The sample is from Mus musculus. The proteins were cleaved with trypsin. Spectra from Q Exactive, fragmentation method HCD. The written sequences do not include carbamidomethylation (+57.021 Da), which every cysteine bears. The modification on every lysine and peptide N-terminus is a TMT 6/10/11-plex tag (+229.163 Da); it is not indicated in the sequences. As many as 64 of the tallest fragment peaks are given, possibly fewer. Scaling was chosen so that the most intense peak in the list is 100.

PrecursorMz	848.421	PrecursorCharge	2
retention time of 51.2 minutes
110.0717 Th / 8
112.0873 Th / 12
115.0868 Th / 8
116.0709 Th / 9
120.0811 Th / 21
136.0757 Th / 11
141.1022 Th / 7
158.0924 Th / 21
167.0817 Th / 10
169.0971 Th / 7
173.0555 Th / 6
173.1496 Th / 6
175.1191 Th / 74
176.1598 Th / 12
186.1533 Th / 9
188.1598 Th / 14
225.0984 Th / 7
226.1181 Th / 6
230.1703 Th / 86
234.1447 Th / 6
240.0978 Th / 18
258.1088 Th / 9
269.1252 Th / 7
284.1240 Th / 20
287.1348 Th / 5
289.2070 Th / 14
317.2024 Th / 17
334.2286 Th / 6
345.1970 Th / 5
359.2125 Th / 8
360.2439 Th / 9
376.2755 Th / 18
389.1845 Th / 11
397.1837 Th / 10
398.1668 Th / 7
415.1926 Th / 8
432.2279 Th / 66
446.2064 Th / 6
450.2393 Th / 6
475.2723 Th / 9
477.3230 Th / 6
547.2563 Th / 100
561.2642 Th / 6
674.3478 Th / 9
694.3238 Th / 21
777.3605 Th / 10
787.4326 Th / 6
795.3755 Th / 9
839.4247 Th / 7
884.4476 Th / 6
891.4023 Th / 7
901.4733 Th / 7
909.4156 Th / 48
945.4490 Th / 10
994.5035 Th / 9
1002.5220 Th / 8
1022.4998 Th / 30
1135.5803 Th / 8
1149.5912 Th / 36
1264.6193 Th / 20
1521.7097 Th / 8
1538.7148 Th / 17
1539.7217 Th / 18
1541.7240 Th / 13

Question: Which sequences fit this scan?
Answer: SDDFTNLLEQER (almost certain)

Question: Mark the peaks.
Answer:
112.0873,imm(R-NH3)
120.0811,imm(F)
158.0924,y1-NH3
175.1191,y1
230.1703,whole tag
240.0978,EQ-H2O internal
258.1088,EQ internal
287.1348,y2-NH3
289.2070,a1
317.2024,b1
415.1926,y3-NH3
432.2279,b2
547.2563,b3
561.2642,y4
674.3478,y5
694.3238,b4
777.3605,b5-H2O
787.4326,y6
795.3755,b5
839.4247,parent-H2O²⁺
884.4476,y7-NH3
891.4023,b6-H2O
901.4733,y7
909.4156,b6
994.5035,a7
1002.5220,y8
1022.4998,b7
1135.5803,b8
1149.5912,y9
1264.6193,b9